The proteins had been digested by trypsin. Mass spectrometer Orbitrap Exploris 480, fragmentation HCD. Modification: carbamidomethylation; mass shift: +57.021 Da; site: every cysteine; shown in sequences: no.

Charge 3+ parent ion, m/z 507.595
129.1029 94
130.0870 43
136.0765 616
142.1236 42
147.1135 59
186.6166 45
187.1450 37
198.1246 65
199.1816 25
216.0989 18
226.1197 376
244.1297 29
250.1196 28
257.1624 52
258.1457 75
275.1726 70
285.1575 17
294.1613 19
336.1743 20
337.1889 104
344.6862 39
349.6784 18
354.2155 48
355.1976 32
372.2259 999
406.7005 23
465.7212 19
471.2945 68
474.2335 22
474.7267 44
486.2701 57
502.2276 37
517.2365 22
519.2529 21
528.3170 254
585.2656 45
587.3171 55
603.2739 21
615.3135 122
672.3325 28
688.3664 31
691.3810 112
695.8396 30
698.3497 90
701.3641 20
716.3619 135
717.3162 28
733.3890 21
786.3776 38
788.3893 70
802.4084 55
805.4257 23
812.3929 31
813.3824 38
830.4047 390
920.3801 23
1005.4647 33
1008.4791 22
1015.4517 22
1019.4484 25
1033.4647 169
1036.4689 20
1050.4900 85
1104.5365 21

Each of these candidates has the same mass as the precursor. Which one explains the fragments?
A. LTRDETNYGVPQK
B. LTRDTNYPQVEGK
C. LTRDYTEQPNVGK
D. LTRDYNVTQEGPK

A (LTRDETNYGVPQK).

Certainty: secure
Annotation:
y1 +K	147.1135
y2 +Q	275.1726
y3 +P	372.2259
y3++	186.6166
y4 +V	471.2945
y5 +G	528.3170
y6 +Y	691.3810
y7 +N	805.4257
b4	486.2701
b5 +E	615.3135
b6 +T	716.3619
b7 +N	830.4047
b9 +YG	1050.4900
y1-H2O	129.1029
y1-NH3	130.0870
y2-H2O	257.1624
y2-NH3	258.1457
y3-NH3	355.1976
y12-NH3++	695.8396
b3-NH3	354.2155
b6-H2O	698.3497
b6-H2O++	349.6784
b7-H2O	812.3929
b7-NH3	813.3824
b7-H2O++	406.7005
b9-NH3	1033.4647
b9-NH3++	517.2365
a2	187.1450
a5	587.3171
a6	688.3664
a7	802.4084
internal PQ-CO	198.1246
internal TN	216.0989
internal PQ	226.1197
internal TRDE	502.2276
imm(Y)	136.0765